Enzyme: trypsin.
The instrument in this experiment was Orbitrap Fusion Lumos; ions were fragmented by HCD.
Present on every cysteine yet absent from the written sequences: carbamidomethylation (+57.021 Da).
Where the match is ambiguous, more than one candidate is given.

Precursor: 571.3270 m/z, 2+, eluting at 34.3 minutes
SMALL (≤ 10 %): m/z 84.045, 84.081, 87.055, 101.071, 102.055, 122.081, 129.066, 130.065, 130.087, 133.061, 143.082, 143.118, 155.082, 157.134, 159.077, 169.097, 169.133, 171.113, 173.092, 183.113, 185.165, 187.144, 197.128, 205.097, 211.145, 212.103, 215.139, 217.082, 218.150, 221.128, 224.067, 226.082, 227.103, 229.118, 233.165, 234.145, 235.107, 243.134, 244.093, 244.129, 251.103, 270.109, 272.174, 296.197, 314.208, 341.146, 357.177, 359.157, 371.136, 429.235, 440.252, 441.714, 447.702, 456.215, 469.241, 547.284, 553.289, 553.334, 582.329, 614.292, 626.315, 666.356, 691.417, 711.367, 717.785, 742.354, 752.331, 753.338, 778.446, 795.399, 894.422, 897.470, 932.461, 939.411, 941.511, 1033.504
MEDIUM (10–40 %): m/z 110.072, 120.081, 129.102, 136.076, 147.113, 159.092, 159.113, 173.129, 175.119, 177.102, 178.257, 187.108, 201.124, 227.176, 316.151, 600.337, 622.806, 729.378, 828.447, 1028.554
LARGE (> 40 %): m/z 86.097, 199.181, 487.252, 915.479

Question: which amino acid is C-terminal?
Lysine, symbol K.

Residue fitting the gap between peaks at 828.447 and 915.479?
The gap is 87.032, which matches serine (S), residue mass 87.032.

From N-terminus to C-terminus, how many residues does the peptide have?
A total of 11 residues.

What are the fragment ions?
y_1 = 147.113, y_2 = 218.150, y_5 = 487.252, y_5²⁺ = 244.129, y_6 = 600.337, y_7 = 729.378, y_8 = 828.447, y_9 = 915.479, y_10 = 1028.554, b_2 = 227.176, b_3 = 314.208, y_1-H2O = 129.102, y_1-NH3 = 130.087, y_2-NH3 = 201.124, y_3-NH3 = 316.151, y_5-H2O = 469.241, y_6-H2O = 582.329, y_7-H2O = 711.367, y_9-H2O = 897.470, b_3-H2O = 296.197, a_2 = 199.181, int. PG = 155.082, int. SV-CO = 159.113, int. SV-H2O = 169.097, int. SV = 187.108, int. LP = 211.145, int. EL-CO = 215.139, int. VE = 229.118, int. EL = 243.134, int. GDA = 244.093, int. PGD = 270.109, int. PGDA = 341.146, int. ISVE = 429.235, immonium E-H2O = 84.045, immonium K-NH3 = 84.081, immonium L/I = 86.097, immonium E = 102.055

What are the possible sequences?
IISVELPGDAK
Conf.: 0.99

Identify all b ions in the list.
b2 and b3.

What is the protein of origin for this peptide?
Reelin (RELN, P78509), residues 823 to 833.

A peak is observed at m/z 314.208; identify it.
Assignment for m/z 314.208: b_3, i.e. the first 3 residues (IIS), charge 1+.

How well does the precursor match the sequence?
The theoretical m/z is 571.3268, which gives an error of +0.4 ppm.